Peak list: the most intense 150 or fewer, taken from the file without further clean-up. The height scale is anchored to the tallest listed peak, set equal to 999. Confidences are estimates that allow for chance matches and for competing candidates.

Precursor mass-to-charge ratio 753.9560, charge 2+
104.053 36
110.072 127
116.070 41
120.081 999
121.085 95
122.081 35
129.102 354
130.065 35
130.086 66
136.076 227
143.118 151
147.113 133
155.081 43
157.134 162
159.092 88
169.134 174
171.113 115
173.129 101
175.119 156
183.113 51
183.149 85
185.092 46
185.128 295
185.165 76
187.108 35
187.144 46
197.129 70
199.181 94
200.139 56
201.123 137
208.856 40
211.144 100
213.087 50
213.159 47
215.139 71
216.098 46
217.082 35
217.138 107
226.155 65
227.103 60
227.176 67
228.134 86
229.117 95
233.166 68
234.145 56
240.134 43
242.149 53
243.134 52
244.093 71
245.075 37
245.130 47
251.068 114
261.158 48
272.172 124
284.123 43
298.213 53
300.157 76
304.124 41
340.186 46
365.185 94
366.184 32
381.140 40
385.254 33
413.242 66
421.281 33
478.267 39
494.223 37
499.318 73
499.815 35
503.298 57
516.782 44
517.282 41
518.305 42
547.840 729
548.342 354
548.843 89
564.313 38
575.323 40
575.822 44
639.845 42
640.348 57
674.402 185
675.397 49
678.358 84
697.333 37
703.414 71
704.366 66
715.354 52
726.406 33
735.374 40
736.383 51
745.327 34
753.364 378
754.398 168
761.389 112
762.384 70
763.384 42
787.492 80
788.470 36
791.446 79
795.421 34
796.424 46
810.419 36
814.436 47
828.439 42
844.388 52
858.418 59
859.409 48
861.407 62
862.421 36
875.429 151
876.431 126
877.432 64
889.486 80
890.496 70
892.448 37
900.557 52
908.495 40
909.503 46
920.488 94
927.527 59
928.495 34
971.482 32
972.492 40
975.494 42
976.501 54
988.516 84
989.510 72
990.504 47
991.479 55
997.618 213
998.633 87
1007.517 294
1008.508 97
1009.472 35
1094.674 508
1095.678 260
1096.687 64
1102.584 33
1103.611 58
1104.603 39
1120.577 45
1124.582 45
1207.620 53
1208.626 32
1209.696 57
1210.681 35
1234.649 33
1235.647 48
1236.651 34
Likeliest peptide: LALDPPLLGVFVPR 99%
Share of listed intensity explained: 36% | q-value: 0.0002 | Precursor neutral mass: 1505.897 Da
Peak assignments: Imm-F = 120.081 | Imm-F M+1 = 121.085 | a2 = 157.134 | y1 = 175.119 | b2 = 185.128 | y2 = 272.172 | b3 = 298.213 | int(ALD) = 300.157 | b4 = 413.242 | int(PPLL) = 421.281 | y9^2+ = 499.318 | y9^2+ M+1 = 499.815 | y4 = 518.305 | y10^2+ = 547.840 | y10^2+ M+1 = 548.342 | y10^2+ M+2 = 548.843 | y6 = 674.402 | y7 = 787.492 | y8 = 900.557 | y9 = 997.618 | y10 = 1094.674 | y10 M+1 = 1095.678 | y10 M+2 = 1096.687 | y11 = 1209.696
Likely co-fragmented peptide: AVANETGAFFFLINGPEIMSK, charge 3, m/z 752.72; its peaks: y1 = 147.113 | b2 = 171.113 | y2 = 234.145 | b3 = 242.149 | y3 = 365.185 | y4 = 478.267 | y6 = 704.366 | y7 = 761.389 | b9 = 861.407 | y8 = 875.429 | y9 = 988.516

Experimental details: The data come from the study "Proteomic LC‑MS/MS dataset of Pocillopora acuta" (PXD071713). Organism(s): Pocillopora acuta. Sample conditions: material: whole larvae (pool of 10); time: planula larva. The enzyme used for digestion was trypsin. The measurements used Q Exactive HF as the mass spectrometer and HCD for fragmentation.